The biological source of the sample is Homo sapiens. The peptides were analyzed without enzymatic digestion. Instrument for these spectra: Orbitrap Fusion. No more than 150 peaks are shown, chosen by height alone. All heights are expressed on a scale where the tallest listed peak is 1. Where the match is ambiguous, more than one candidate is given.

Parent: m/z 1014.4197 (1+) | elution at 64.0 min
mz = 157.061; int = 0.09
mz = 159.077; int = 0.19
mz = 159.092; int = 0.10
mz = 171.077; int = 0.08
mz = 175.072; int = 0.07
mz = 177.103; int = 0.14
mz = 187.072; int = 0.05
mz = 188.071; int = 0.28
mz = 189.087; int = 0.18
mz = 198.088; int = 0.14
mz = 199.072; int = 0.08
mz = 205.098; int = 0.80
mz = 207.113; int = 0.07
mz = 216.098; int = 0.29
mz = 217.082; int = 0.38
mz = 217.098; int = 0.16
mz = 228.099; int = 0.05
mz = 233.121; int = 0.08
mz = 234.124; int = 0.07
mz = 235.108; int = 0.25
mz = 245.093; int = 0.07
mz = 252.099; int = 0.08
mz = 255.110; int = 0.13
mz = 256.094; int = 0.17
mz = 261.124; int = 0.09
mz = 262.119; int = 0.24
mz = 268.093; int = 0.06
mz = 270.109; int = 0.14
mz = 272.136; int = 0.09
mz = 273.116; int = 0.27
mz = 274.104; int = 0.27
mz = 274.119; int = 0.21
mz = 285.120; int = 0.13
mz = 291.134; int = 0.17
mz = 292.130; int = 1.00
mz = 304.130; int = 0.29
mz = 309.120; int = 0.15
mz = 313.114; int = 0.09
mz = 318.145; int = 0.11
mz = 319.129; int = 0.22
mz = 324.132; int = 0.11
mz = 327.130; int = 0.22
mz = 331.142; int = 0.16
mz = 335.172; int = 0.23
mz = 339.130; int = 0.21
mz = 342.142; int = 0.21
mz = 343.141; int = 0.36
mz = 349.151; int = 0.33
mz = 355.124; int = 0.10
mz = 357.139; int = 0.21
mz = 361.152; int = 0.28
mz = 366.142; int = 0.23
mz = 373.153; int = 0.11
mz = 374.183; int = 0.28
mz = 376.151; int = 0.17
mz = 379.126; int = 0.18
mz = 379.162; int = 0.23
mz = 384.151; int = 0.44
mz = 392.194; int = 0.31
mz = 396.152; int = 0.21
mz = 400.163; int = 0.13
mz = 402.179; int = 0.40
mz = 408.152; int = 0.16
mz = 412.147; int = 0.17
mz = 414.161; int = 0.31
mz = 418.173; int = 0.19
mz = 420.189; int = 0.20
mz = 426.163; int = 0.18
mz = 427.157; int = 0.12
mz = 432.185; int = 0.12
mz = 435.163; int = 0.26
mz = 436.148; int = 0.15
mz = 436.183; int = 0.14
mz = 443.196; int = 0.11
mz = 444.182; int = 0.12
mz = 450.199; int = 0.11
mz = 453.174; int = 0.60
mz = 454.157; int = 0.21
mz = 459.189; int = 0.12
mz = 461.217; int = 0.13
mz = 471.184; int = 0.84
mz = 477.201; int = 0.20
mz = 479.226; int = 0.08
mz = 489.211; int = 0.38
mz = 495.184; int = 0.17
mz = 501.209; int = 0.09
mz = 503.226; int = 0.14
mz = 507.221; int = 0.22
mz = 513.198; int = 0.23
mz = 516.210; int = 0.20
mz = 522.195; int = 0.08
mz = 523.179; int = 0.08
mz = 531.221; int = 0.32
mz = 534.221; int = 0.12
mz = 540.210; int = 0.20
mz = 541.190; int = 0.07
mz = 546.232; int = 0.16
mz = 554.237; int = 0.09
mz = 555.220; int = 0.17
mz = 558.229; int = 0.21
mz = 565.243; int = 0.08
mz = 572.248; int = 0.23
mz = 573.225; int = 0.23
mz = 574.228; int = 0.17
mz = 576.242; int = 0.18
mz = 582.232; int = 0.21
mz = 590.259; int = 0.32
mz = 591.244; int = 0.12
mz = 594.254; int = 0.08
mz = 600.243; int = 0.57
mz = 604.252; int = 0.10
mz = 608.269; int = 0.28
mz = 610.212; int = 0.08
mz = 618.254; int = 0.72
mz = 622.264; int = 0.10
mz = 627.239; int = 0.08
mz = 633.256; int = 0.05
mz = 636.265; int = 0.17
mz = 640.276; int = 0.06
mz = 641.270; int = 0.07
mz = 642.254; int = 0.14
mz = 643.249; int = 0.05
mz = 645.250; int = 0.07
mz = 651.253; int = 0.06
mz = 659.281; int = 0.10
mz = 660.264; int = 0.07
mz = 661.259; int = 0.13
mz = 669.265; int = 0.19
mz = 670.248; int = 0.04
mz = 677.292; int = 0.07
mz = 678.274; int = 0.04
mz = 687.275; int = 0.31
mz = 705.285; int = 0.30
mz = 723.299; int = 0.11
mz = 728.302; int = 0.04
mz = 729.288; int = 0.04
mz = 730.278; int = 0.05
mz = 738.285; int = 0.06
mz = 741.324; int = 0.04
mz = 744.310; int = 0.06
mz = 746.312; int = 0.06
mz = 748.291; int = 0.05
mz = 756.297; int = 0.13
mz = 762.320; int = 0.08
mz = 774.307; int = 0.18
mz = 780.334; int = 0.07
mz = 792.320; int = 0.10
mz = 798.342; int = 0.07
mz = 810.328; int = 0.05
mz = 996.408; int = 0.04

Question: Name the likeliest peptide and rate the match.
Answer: SEGTGGFSSW, probability 0.99

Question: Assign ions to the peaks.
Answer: 159.092 Imm-W, 189.087 a2, 198.088 int GTG-H2O, 205.098 y1, 216.098 int GTG, 217.082 b2, 262.119 int GGF, 274.104 b3, 274.119 y2-H2O, 292.130 y2, 349.151 int GGFS, 361.152 y3-H2O, 379.162 y3, 414.161 b5-H2O, 471.184 b6-H2O, 565.243 y5-H2O, 608.269 a7, 618.254 b7-H2O, 622.264 y6-H2O, 636.265 b7, 640.276 y6, 705.285 b8-H2O, 723.299 b8, 741.324 y7, 780.334 y8-H2O, 792.320 b9-H2O, 798.342 y8, 810.328 b9, 996.408 prec-H2O

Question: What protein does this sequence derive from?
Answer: Zinc finger protein 106 (ZNF106, Q9H2Y7), residues 207 to 216.

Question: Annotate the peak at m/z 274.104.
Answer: The annotation at m/z 274.104 is b3, which stands for the first 3 residues (SEG), charge 1+.